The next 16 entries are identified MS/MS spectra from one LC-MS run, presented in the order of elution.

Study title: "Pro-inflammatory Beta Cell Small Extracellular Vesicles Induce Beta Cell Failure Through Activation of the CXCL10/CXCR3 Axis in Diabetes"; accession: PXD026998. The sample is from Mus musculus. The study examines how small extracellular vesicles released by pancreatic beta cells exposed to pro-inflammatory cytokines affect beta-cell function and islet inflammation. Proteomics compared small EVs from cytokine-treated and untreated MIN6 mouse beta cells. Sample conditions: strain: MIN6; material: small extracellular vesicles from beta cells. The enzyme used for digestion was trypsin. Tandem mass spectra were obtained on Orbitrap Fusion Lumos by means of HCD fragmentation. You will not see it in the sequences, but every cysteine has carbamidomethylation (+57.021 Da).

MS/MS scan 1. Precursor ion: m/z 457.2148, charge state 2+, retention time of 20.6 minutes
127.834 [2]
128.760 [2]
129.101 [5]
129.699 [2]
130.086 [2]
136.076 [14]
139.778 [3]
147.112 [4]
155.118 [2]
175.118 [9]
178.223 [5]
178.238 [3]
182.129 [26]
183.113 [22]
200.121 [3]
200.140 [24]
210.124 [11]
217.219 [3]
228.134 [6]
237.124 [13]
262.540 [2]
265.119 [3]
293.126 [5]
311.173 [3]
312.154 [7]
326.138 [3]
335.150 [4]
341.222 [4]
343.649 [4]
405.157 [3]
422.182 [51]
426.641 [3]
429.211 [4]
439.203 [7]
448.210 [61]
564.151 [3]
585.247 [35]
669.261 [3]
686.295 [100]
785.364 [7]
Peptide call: NLTYSCR [0.98]
Mods: only the fixed ones; Matched intensity: 76%; Taxon: Mus musculus
What each peak is: 136.076 -> immonium Y; 175.118 -> y1; 200.140 -> a2; 210.124 -> b2-H2O; 228.134 -> b2; 237.124 -> internal TY-CO; 265.119 -> internal TY; 293.126 -> y4 2+; 311.173 -> b3-H2O; 312.154 -> b3-NH3; 335.150 -> y2; 343.649 -> y5 2+; 405.157 -> y3-NH3; 422.182 -> y3; 448.210 -> prec-H2O 2+; 585.247 -> y4; 669.261 -> y5-NH3; 686.295 -> y5

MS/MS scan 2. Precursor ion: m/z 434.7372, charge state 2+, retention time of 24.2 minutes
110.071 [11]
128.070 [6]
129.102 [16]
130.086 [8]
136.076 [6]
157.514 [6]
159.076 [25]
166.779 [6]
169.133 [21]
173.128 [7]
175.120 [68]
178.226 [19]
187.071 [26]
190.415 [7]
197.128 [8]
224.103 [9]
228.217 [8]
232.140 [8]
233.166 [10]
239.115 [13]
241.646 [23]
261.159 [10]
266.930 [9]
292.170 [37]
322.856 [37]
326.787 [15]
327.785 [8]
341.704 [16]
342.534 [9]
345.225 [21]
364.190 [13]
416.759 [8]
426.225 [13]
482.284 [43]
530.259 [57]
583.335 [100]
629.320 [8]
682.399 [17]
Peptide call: DAVTHIGR [0.99]
Mods: none; Matched intensity: 58%; Taxon: Mus musculus
What each peak is: 110.071 -> immonium H; 159.076 -> a2; 175.120 -> y1; 187.071 -> b2; 232.140 -> y2; 239.115 -> internal TH; 241.646 -> y4 2+; 292.170 -> y5 2+; 341.704 -> y6 2+; 345.225 -> y3; 426.225 -> prec-NH3 2+; 482.284 -> y4; 583.335 -> y5; 682.399 -> y6

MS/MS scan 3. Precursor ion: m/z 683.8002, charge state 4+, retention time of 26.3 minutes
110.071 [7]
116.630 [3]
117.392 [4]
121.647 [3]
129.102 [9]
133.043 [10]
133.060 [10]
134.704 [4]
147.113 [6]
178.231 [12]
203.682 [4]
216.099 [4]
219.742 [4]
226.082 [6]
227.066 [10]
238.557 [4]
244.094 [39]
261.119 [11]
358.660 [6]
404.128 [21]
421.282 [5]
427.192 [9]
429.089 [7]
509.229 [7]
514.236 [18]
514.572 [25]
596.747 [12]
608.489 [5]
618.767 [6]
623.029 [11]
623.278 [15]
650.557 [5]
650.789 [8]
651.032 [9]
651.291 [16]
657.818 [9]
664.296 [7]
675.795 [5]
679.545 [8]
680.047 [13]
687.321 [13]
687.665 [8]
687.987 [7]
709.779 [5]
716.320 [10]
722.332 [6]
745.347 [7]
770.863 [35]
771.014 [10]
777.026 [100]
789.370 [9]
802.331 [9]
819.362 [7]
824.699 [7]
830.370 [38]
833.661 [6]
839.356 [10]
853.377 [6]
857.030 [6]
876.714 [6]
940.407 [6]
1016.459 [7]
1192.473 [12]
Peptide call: DQCPGDRPEHPEAGGIYHCHNSAK [0.90]
Mods: only the fixed ones; Matched intensity: 65%; Taxon: Mus musculus
What each peak is: 110.071 -> immonium H; 129.102 -> y1-H2O; 133.043 -> immonium C(cam); 147.113 -> y1; 216.099 -> a2; 226.082 -> b2-H2O; 227.066 -> b2-NH3; 244.094 -> b2; 358.660 -> y6 2+; 404.128 -> b3; 427.192 -> y7 2+; 514.236 -> y14 3+; 514.572 -> y14 3+ isotope; 596.747 -> b10 2+; 623.029 -> y22 4+; 623.278 -> y22 4+ isotope; 679.545 -> prec-NH3 4+; 687.321 -> y18 3+; 709.779 -> b12 2+; 716.320 -> y6; 722.332 -> y13 2+; 770.863 -> y14 2+; 777.026 -> y21 3+; 802.331 -> b15 2+; 830.370 -> y22 3+; 853.377 -> y7; 940.407 -> b17 2+; 1192.473 -> b10

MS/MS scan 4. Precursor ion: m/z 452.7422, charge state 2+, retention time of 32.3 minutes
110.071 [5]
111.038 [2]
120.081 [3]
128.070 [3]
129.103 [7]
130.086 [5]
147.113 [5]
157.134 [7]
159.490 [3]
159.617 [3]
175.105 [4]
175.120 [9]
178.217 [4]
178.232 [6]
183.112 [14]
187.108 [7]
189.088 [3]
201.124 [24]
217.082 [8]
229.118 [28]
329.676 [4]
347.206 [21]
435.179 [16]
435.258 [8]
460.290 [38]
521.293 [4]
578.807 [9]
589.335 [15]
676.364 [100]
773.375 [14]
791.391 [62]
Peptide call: LDSELTAR [0.99]
Mods: none; Matched intensity: 73%; Taxon: Mus musculus
What each peak is: 175.120 -> y1; 189.088 -> internal SE-CO; 201.124 -> a2; 217.082 -> internal SE; 229.118 -> b2; 347.206 -> y3; 460.290 -> y4; 589.335 -> y5; 676.364 -> y6; 773.375 -> y7-H2O; 791.391 -> y7

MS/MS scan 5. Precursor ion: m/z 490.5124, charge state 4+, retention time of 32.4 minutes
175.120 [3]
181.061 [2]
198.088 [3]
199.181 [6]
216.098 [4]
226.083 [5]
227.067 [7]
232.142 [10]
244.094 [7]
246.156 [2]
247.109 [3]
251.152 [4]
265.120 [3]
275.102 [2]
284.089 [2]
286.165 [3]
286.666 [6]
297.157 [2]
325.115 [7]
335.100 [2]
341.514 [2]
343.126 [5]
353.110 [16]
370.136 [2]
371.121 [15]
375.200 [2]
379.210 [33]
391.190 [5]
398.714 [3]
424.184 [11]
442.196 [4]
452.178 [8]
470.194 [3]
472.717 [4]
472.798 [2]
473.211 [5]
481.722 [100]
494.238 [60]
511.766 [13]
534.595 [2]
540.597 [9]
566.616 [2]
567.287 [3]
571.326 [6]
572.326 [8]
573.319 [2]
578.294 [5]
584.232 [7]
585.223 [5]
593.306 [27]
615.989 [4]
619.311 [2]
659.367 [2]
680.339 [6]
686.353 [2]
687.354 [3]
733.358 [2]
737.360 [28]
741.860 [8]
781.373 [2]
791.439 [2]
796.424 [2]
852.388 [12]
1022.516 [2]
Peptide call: LILHGTSSQPEHMKQPR [0.90]
Mods: none; Matched intensity: 13%; Taxon: Mus musculus
What each peak is: 175.120 -> y1; 199.181 -> a2; 341.514 -> y8 3+; 398.714 -> y6 2+; 511.766 -> y8 2+; 540.597 -> y14 3+; 567.287 -> y9-NH3 2+; 578.294 -> y15 3+; 615.989 -> y16 3+; 619.311 -> y10 2+; 659.367 -> y5; 733.358 -> y13-NH3 2+; 741.860 -> y13 2+; 791.439 -> b8-H2O; 796.424 -> y6; 1022.516 -> y8
Likely co-fragmented peptide: QDGSVDFGR (2+, m/z 490.73): 232.142 -> y2; 244.094 -> b2; 379.210 -> y3; 494.238 -> y4; 593.306 -> y5; 680.339 -> y6; 737.360 -> y7; 852.388 -> y8

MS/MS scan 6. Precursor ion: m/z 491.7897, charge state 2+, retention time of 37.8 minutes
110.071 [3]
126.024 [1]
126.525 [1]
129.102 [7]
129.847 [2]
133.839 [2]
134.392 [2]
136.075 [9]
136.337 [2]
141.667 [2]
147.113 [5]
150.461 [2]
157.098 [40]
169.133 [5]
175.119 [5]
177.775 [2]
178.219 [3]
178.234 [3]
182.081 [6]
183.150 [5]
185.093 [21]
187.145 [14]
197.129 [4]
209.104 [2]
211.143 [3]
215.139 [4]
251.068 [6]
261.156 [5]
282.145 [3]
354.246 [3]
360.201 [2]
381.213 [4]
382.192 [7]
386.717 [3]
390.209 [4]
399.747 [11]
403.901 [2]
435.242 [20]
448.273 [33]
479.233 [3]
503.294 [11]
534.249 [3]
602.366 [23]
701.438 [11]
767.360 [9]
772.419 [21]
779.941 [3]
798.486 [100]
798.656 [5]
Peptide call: SPPVVITNR [0.99]
Mods: none; Matched intensity: 66%; Taxon: Mus musculus
What each peak is: 157.098 -> a2; 169.133 -> internal PV-CO; 175.119 -> y1; 185.093 -> b2; 187.145 -> internal IT-CO; 197.129 -> internal PV; 215.139 -> internal IT; 282.145 -> b3; 381.213 -> b4; 390.209 -> y3; 399.747 -> y7 2+; 448.273 -> y8 2+; 503.294 -> y4; 602.366 -> y5; 701.438 -> y6; 798.486 -> y7

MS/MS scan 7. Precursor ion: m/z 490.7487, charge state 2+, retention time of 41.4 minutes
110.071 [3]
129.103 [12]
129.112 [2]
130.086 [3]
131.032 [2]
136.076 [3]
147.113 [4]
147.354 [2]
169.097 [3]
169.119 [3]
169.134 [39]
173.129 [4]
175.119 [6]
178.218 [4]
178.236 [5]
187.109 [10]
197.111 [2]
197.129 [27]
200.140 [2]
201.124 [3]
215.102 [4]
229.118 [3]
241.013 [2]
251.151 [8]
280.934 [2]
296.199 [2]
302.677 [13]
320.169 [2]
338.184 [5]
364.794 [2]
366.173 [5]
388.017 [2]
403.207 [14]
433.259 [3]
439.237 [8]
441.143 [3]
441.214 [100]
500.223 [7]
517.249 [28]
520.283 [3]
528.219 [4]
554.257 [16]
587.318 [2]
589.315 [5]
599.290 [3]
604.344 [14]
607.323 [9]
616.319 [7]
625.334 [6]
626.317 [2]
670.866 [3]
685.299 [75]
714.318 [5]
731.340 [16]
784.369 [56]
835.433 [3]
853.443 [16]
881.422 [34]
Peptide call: VPVMDTYR [0.99]
Mods: none; Matched intensity: 59%; Taxon: Mus musculus
What each peak is: 136.076 -> immonium Y; 169.134 -> a2; 175.119 -> y1; 197.129 -> b2; 296.199 -> b3; 338.184 -> y2; 439.237 -> y3; 441.214 -> y7 2+; 554.257 -> y4; 685.299 -> y5; 784.369 -> y6; 881.422 -> y7

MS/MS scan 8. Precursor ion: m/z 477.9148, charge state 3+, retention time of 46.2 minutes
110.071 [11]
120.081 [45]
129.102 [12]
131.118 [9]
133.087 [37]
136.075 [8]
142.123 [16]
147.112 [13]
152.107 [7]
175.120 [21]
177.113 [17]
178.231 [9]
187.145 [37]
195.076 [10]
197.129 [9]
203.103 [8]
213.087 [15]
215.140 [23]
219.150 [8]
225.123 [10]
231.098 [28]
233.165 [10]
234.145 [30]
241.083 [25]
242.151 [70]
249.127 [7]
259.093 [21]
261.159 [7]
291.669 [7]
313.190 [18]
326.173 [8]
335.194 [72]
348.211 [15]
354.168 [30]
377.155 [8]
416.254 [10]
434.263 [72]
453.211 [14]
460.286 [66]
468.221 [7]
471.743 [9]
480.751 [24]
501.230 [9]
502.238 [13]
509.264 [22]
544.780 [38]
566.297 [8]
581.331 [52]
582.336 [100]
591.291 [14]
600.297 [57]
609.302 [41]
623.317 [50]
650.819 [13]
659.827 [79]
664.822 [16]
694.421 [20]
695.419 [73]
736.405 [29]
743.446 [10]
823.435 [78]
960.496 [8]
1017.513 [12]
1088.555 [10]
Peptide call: LTEAGHSLGLYDR [0.99]
Mods: none; Matched intensity: 38%; Taxon: Mus musculus
What each peak is: 110.071 -> immonium H; 136.075 -> immonium Y; 175.120 -> y1; 187.145 -> a2; 197.129 -> b2-H2O; 215.140 -> b2; 326.173 -> b3-H2O; 453.211 -> y3; 471.743 -> y8-H2O 2+; 480.751 -> y8 2+; 509.264 -> y9 2+; 544.780 -> y10 2+; 566.297 -> y4; 591.291 -> b6-H2O; 600.297 -> y11-H2O 2+; 609.302 -> b6; 623.317 -> y5; 650.819 -> y12-H2O 2+; 659.827 -> y12 2+; 736.405 -> y6; 823.435 -> y7; 960.496 -> y8; 1017.513 -> y9; 1088.555 -> y10
Likely co-fragmented peptide: EELFVTSK (2+, m/z 476.75): 147.112 -> y1; 234.145 -> y2; 259.093 -> b2; 335.194 -> y3; 434.263 -> y4; 581.331 -> y5; 694.421 -> y6

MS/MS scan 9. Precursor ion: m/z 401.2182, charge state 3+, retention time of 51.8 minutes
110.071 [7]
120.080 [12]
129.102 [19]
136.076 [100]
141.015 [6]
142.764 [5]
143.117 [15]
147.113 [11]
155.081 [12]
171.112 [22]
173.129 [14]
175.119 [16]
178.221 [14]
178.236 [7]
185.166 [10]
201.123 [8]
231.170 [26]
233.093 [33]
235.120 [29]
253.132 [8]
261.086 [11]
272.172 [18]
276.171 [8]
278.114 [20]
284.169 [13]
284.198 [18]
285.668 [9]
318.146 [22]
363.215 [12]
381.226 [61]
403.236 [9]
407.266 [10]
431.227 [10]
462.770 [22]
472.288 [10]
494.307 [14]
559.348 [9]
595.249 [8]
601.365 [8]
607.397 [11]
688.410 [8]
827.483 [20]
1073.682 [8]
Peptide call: YNPGYLLPHK [0.99]
Mods: none; Matched intensity: 56%; Taxon: Mus musculus
What each peak is: 110.071 -> immonium H; 129.102 -> y1-H2O; 136.076 -> immonium Y; 147.113 -> y1; 155.081 -> internal PG; 235.120 -> internal PH; 261.086 -> b2-NH3; 278.114 -> b2; 284.169 -> y2; 318.146 -> internal PGY; 363.215 -> y3-H2O; 381.226 -> y3; 431.227 -> internal PGYL; 462.770 -> y8 2+; 494.307 -> y4; 595.249 -> b5; 607.397 -> y5; 827.483 -> y7

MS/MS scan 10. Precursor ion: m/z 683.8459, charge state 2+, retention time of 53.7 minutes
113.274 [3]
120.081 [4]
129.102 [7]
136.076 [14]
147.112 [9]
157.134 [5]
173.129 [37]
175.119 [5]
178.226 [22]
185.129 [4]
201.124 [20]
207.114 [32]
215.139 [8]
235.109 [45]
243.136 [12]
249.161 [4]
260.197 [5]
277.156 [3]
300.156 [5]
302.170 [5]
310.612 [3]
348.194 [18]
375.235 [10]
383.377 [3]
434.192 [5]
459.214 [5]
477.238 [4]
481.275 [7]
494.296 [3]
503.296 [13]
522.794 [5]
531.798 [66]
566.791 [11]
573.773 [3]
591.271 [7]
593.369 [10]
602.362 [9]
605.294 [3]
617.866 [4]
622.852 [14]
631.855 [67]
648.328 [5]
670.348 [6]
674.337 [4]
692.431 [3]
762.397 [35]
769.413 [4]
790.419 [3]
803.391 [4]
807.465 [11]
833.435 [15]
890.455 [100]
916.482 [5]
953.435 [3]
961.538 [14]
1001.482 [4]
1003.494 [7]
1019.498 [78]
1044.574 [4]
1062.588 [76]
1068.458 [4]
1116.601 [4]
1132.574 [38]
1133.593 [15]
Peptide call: AYLEGACVQSLR [0.99]
Mods: only the fixed ones; Matched intensity: 55%
What each peak is: 136.076 -> immonium Y; 173.129 -> internal SL-CO; 175.119 -> y1; 201.124 -> internal SL; 207.114 -> a2; 215.139 -> internal LE-CO; 235.109 -> b2; 243.136 -> internal LE; 249.161 -> internal YL-CO; 277.156 -> internal YL; 300.156 -> internal LEG; 348.194 -> b3; 375.235 -> y3; 477.238 -> b4; 503.296 -> y4; 566.791 -> y10 2+; 602.362 -> y5; 605.294 -> b6; 648.328 -> y11 2+; 762.397 -> y6; 833.435 -> y7; 890.455 -> y8; 1001.482 -> y9-H2O; 1019.498 -> y9; 1132.574 -> y10

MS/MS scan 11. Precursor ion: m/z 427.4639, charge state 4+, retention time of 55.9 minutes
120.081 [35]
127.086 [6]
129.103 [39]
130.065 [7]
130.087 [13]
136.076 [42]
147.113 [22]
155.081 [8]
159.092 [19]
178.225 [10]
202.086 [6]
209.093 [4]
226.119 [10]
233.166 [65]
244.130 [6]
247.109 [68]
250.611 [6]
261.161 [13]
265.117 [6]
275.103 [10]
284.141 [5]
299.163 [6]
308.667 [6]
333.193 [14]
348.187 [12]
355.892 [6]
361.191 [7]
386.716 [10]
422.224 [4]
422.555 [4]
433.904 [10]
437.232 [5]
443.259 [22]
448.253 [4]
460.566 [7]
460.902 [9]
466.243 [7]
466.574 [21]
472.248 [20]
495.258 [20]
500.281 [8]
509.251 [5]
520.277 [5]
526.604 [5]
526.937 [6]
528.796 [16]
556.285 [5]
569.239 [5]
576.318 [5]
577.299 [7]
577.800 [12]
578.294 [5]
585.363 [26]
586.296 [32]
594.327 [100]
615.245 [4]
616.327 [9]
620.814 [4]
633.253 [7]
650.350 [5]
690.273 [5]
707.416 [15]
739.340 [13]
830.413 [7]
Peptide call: EYDKDGNLRPWWK [0.99]
Mods: none; Matched intensity: 39%; Taxon: Mus musculus
What each peak is: 129.103 -> y1-H2O; 130.087 -> y1-NH3; 136.076 -> immonium Y; 147.113 -> y1; 159.092 -> immonium W; 265.117 -> a2; 275.103 -> b2-H2O; 308.667 -> y4 2+; 333.193 -> y2; 386.716 -> y5 2+; 433.904 -> y10 3+; 443.259 -> y6 2+; 472.248 -> y11 3+; 500.281 -> y7 2+; 520.277 -> y8-NH3 2+; 526.604 -> y12 3+; 526.937 -> y12 3+ isotope; 528.796 -> y8 2+; 577.299 -> y9-H2O 2+; 577.800 -> y9-NH3 2+; 586.296 -> y9 2+; 616.327 -> y4; 633.253 -> b5-H2O; 650.350 -> y10 2+; 690.273 -> b6-H2O

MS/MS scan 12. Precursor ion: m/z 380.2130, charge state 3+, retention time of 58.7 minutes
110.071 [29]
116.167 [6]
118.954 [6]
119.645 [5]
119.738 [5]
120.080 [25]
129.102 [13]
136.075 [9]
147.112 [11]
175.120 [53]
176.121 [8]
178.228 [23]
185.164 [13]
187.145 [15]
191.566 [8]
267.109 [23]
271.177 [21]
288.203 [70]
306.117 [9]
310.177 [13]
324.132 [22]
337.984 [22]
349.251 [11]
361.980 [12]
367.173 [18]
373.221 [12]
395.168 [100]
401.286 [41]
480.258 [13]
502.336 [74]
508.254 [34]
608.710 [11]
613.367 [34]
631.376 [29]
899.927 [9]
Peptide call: HEGALETLLR [0.99]
Mods: none; Matched intensity: 71%; Taxon: Mus musculus
What each peak is: 110.071 -> immonium H; 175.120 -> y1; 267.109 -> b2; 271.177 -> y2-NH3; 288.203 -> y2; 306.117 -> b3-H2O; 324.132 -> b3; 367.173 -> a4; 395.168 -> b4; 401.286 -> y3; 480.258 -> a5; 502.336 -> y4; 508.254 -> b5; 613.367 -> y5-H2O; 631.376 -> y5

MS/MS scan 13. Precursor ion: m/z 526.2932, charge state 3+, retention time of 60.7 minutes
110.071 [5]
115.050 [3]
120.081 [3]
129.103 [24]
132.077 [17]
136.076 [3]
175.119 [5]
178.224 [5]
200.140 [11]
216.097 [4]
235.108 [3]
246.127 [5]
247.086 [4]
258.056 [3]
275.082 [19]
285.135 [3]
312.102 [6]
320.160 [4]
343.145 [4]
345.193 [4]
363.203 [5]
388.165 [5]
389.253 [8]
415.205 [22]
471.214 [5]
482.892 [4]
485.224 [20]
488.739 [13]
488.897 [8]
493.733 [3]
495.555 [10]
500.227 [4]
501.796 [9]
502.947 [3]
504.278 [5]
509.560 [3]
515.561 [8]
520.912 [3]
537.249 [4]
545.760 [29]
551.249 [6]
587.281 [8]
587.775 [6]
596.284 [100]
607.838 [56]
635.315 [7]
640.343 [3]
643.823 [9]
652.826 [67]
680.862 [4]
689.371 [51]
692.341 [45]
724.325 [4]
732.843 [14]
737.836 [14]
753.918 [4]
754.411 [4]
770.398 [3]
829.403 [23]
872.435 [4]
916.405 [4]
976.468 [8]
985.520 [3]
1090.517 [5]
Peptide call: AKYPDNLLRPFSR [0.90]
Mods: none; Matched intensity: 20%; Taxon: Mus musculus
What each peak is: 120.081 -> immonium F; 136.076 -> immonium Y; 175.119 -> y1; 200.140 -> b2; 345.193 -> b3-H2O; 363.203 -> b3; 501.796 -> y8 2+; 607.838 -> y10 2+; 680.862 -> y11-NH3 2+; 689.371 -> y11 2+
Likely co-fragmented peptide: NCLTNFHGMDLTR (3+, m/z 526.91): 275.082 -> b2; 388.165 -> b3; 389.253 -> y3; 504.278 -> y4; 692.341 -> y6; 829.403 -> y7; 976.468 -> y8; 1090.517 -> y9

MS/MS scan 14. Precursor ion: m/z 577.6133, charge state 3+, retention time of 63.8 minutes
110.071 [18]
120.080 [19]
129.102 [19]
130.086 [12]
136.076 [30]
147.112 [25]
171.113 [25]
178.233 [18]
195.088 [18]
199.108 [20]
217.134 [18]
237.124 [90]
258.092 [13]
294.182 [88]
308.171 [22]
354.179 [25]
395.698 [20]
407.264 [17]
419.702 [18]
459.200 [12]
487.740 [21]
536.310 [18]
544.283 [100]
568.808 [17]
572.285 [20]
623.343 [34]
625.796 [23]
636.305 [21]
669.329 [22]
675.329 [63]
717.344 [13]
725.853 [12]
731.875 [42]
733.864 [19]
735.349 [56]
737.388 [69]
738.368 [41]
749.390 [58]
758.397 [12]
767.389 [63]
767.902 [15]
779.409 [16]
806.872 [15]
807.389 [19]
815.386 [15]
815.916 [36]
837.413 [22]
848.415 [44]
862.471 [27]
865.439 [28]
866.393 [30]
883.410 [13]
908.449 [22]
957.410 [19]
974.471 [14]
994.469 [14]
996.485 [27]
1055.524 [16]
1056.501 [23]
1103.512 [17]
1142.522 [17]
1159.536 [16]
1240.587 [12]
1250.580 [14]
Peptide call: TYGHLYMQNSELFK [0.99]
Mods: none; Matched intensity: 45%; Taxon: Mus musculus
What each peak is: 110.071 -> immonium H; 120.080 -> immonium F; 129.102 -> y1-H2O; 130.086 -> y1-NH3; 136.076 -> immonium Y; 147.112 -> y1; 195.088 -> internal GH; 237.124 -> a2; 294.182 -> y2; 308.171 -> internal GHL; 407.264 -> y3; 459.200 -> b4; 536.310 -> y4; 572.285 -> b5; 623.343 -> y5; 717.344 -> b6-H2O; 733.864 -> y12 2+; 735.349 -> b6; 737.388 -> y6; 806.872 -> y13-NH3 2+; 815.386 -> y13 2+; 848.415 -> y7-NH3; 865.439 -> y7; 866.393 -> b7; 996.485 -> y8; 1142.522 -> y9-NH3; 1159.536 -> y9
Likely co-fragmented peptide: TPALVFEHVNNTDFK (3+, m/z 577.96): 199.108 -> b2; 837.413 -> y7; 974.471 -> y8; 1103.512 -> y9; 1250.580 -> y10

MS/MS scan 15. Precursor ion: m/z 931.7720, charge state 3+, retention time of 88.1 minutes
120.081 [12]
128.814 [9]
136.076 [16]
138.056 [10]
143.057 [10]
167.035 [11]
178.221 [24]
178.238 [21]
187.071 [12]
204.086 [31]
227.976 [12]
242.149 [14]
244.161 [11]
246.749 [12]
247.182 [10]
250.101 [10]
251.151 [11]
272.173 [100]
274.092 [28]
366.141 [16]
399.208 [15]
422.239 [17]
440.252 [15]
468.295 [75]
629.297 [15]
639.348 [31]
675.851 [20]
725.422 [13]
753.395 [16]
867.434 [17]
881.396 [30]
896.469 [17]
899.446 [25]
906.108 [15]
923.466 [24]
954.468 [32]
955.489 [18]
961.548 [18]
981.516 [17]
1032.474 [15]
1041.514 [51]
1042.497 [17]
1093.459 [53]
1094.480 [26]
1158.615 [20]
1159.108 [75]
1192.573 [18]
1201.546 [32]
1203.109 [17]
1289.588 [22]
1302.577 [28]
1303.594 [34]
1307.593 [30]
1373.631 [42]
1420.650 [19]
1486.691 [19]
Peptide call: GTLSVMDQFAQEIATCSSNNGNPVPR [0.90]
Mods: only the fixed ones; Matched intensity: 45%; Taxon: Mus musculus
What each peak is: 120.081 -> immonium F; 244.161 -> a3; 272.173 -> y2; 440.252 -> b5-H2O; 468.295 -> y4; 639.348 -> y6; 753.395 -> y7; 867.434 -> y8; 954.468 -> y9; 1032.474 -> b10-H2O; 1041.514 -> y10; 1094.480 -> y20-NH3 2+; 1201.546 -> y11; 1289.588 -> b12-H2O; 1302.577 -> y12; 1307.593 -> b12; 1373.631 -> y13; 1420.650 -> b13; 1486.691 -> y14

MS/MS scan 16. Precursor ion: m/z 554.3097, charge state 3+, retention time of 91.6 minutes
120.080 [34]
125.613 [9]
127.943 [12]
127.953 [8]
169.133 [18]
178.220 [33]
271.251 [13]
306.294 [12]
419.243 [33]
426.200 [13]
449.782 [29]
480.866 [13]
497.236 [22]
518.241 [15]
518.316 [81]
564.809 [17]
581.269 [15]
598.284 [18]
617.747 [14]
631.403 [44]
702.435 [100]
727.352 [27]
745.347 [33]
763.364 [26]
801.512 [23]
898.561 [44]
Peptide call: ETVNATFPVAIVMLR [0.90]
Mods: none; Matched intensity: 71%; Taxon: Mus musculus
What each peak is: 120.080 -> immonium F; 419.243 -> y3; 426.200 -> b4-H2O; 449.782 -> y8 2+; 497.236 -> b5-H2O; 518.316 -> y4; 598.284 -> b6-H2O; 631.403 -> y5; 702.435 -> y6; 745.347 -> b7-H2O; 763.364 -> b7; 801.512 -> y7; 898.561 -> y8